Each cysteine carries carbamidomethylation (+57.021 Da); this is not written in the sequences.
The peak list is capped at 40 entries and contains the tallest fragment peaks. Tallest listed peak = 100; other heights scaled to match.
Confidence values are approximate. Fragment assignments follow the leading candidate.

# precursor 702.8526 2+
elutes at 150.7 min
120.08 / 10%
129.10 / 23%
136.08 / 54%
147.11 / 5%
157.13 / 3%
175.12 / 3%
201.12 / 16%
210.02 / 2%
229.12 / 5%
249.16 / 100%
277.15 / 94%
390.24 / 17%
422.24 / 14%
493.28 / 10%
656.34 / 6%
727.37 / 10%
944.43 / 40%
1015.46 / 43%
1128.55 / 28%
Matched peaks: 147.11 is y1 +K, 422.24 is y3 +FQ, 493.28 is y4 +A, 656.34 is y5 +Y, 727.37 is y6 +A, 944.43 is y8 +GC, 1015.46 is y9 +A, 1128.55 is y10 +L, 277.15 is b2 +LY, 390.24 is b3 +L, 129.10 is y1-H2O, 249.16 is a2, 120.08 is immonium F, 136.08 is immonium Y
Sequence: LYLAGCAYAFQK 99%
PTMs: only the fixed ones
Calculated monoisotopic mass: 1403.6908 Da
Share of listed intensity explained: 94%
Backbone bonds with an ion: 8 of 11
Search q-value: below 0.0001
Source protein: Fatty acid methyltransferase (PP_5365, Q88C18)
Neutral mass: 1403.691 Da

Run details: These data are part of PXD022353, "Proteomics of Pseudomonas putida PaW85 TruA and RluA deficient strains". The sample was obtained from Pseudomonas putida KT2440. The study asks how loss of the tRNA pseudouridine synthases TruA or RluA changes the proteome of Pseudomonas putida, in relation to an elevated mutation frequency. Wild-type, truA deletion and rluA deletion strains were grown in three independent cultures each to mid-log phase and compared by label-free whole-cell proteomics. The sample: strain: PaW85 (KT2440 isogenic); material: whole cells; genotype: truA deletion; medium: M9 glucose + casamino acids; time: mid-log phase. Digestion protease: trypsin. The instrument in this experiment was LTQ Orbitrap XL.